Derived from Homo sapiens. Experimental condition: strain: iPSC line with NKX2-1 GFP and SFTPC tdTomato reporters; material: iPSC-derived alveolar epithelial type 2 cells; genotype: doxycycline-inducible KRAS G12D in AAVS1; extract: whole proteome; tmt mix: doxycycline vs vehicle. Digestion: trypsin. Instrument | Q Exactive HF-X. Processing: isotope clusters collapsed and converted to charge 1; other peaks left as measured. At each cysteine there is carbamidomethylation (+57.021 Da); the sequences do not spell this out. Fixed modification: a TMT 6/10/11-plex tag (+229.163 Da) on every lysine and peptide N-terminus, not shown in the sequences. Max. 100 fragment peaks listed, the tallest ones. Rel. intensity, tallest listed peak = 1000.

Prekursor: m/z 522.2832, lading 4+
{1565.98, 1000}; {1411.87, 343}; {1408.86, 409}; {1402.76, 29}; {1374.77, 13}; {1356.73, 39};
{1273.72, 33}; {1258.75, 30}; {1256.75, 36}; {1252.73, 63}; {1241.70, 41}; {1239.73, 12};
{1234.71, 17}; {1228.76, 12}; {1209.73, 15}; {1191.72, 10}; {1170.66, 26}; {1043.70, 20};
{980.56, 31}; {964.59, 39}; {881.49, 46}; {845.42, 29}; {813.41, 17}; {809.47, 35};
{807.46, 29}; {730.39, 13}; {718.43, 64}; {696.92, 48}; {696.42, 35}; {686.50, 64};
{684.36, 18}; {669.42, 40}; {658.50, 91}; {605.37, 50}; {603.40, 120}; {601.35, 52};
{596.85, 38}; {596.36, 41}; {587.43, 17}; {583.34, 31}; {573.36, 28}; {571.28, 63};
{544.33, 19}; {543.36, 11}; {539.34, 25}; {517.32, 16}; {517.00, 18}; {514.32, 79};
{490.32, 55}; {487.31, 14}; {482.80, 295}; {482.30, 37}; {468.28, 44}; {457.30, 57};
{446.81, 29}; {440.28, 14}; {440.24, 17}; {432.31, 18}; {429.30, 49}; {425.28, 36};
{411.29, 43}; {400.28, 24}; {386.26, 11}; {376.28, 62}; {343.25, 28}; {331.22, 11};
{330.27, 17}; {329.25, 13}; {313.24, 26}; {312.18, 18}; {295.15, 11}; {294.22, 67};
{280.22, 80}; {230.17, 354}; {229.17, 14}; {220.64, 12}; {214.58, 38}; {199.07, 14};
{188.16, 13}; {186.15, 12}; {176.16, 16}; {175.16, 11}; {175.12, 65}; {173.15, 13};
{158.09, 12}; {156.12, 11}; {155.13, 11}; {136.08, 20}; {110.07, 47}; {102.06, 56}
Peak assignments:
102.06,imm E
110.07,imm H
158.09,y(1)-NH3
175.12,y(1)
230.17,intact tag
295.15,y(2)-NH3
312.18,y(2)
343.25,b(1)
400.28,b(2)
429.30,a(3)
440.24,y(3)
457.30,b(3)
514.32,b(4)
571.28,y(4)
573.36,a(5)
583.34,b(5)-H2O
601.35,b(5)
684.36,y(5)
730.39,b(6)
813.41,y(6)
845.42,b(7)
1170.66,y(7)
1241.70,y(8)
1273.72,b(9)
1356.73,y(9)
1374.77,a(10)
1402.76,b(10)
Best match: LGGGSEDAKEIMQHR
Confidence in the match: very high
Close rivals: none
Modifications: only the fixed ones
Elemental formula: C82[13C]8H150N24[15N]2O28S
Precursor error: -0.3 ppm
Matched intensity: 24%
Taxon: Homo sapiens
Measured neutral mass: 2085.104 Da